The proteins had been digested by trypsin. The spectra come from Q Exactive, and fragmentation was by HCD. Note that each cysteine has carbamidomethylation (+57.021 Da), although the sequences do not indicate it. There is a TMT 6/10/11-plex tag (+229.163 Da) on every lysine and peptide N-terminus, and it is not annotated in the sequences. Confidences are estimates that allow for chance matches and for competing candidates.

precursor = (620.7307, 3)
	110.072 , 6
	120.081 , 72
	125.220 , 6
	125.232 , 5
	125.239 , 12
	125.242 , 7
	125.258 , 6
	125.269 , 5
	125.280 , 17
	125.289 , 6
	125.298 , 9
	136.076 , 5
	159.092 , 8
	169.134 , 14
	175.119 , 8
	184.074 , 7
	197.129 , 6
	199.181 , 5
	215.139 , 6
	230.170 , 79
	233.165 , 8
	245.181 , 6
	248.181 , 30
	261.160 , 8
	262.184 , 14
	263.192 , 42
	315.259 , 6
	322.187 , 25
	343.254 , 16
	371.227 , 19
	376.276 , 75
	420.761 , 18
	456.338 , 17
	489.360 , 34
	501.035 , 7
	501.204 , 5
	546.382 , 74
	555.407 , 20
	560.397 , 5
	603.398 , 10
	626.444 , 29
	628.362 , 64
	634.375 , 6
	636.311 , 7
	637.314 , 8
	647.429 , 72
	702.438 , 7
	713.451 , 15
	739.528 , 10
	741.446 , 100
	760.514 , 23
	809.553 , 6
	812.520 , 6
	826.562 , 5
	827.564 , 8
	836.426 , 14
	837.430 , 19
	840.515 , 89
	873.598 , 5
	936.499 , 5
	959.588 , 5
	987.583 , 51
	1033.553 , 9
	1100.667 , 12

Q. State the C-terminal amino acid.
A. Lysine (K).

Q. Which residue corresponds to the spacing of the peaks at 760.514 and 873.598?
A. A difference of 113.084 is observed; it matches leucine or isoleucine (L/I), residue mass 113.084.

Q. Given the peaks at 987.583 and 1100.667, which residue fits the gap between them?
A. A gap of 113.084 fits leucine or isoleucine (L/I), residue mass 113.084.

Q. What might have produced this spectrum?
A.
1. INGNLVFLITGIK: secure, 99%

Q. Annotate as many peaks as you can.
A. 120.081 (F immonium), 197.129 (IT-H2O internal), 215.139 (IT internal), 230.170 (whole tag), 233.165 (FL-CO internal), 245.181 (y2++), 261.160 (FL internal), 315.259 (a1), 343.254 (b1), 376.276 (y1), 489.360 (y2), 546.382 (y3), 628.362 (b4), 647.429 (y4), 713.451 (a5), 741.446 (b5), 760.514 (y5), 812.520 (a6), 840.515 (b6), 873.598 (y6), 959.588 (a7), 987.583 (b7), 1100.667 (b8)
Likely interfering peptide: LLVALSPVSLAQDFR [z=3] - 175.119 (y1), 322.187 (y2), 456.338 (b2), 555.407 (b3), 626.444 (b4), 636.311 (y5), 739.528 (b5), 826.562 (b6), 836.426 (y7)